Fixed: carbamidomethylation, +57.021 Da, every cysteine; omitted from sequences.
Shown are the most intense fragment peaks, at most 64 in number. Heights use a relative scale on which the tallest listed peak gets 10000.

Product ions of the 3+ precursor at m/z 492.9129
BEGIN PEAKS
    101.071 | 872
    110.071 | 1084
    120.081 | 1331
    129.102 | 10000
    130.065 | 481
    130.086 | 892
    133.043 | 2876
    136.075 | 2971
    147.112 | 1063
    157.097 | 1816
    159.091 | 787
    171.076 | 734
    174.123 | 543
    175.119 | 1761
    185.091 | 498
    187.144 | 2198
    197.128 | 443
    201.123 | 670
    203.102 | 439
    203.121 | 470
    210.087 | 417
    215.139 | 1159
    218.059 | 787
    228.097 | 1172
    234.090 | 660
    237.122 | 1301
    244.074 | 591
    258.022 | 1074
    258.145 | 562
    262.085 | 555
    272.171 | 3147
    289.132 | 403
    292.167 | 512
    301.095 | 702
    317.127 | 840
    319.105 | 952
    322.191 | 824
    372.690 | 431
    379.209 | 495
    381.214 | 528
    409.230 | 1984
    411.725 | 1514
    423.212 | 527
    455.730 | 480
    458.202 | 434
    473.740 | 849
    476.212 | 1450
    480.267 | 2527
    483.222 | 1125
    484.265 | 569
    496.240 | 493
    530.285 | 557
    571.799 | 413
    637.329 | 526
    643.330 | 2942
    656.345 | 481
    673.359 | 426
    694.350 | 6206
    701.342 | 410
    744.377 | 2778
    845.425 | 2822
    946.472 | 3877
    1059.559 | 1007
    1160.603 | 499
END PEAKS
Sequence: VGCTLTTTYAHPR
Confidence in the match: 99%
Calculated monoisotopic mass: 1475.7191 Da
Error: -1.5 ppm
Bonds covered: 11 of 12
From protein: Tektin-3 (TEKT3, Q9BXF9)
Position in protein: 4-16
Neutral mass: 1475.717 Da
Peak annotations: imm. H at 110.071; a2 at 129.102; imm. C(cam) at 133.043; imm. Y at 136.075; b2 at 157.097; y1 at 175.119; internal TT-H2O at 185.091; internal TL-CO at 187.144; internal TL-H2O at 197.128; internal TT at 203.102; internal TL at 215.139; internal GC at 218.059; internal CT-CO at 234.090; internal CT-H2O at 244.074; internal CT at 262.085; y2 at 272.171; a3 at 289.132; internal GCT-H2O at 301.095; b3 at 317.127; internal GCT at 319.105; y6^2 at 372.690; y3 at 409.230; y7^2 at 423.212; y8^2 at 473.740; y4 at 480.267; y9^2 at 530.285; y10-H2O^2 at 571.799; y5 at 643.330; y6 at 744.377; y7 at 845.425; y8 at 946.472; y9 at 1059.559; y10 at 1160.603

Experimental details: Material from Homo sapiens was analysed. Proteins were proteolysed with trypsin. Fragmentation mode: HCD.